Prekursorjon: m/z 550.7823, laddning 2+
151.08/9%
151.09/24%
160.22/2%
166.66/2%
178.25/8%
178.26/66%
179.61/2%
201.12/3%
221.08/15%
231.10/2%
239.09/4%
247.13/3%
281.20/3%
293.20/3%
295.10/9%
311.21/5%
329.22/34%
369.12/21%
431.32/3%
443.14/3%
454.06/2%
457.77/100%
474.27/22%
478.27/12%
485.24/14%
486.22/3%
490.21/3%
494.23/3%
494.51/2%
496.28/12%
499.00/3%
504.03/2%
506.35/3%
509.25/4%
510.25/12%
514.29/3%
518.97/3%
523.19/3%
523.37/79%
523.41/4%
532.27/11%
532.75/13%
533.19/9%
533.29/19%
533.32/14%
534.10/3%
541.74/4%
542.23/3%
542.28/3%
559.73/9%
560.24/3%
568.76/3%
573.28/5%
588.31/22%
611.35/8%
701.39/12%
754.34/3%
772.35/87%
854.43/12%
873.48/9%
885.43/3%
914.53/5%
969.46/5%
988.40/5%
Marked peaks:
- y2 +DL, 247.13
- y4 +NE, 490.21
- y7 +PGQ, 772.35
- y8 +L, 885.43
- b3 +KSL, 329.22
- b6 +PGQ, 611.35
- b8 +NE, 854.43
- b9 +D, 969.46
- b9++, 485.24
- y7-H2O, 754.34
- b3-H2O, 311.21
Peptide: KSLPGQNEDL
Estimated probability: 99%
Modifications: none
Formula: C46H77N13O18
Precursor mass error: -0.8 ppm
From protein: Cystatin-A (CSTA, P01040)
Protein positions: 71-80
Organism: Homo sapiens
Stretches of unproven order: K1-S2, P4-Q6, N7-E8
Probably co-isolated: EVATLNPTTR (2+), giving y4 474.27, b5 514.29, y5 588.31, y6 701.39, y8 873.48

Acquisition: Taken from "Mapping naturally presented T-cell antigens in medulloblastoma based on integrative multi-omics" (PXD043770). The sample under study is from Homo sapiens. Sample conditions: material: brain tumor tissue; clinical group: medulloblastoma; extract: HLA class I immunoprecipitation (W6/32). Keep in mind that nobody digested this sample with a protease before measuring it. Fragmentation was carried out by CID, with Orbitrap Fusion Lumos as the instrument.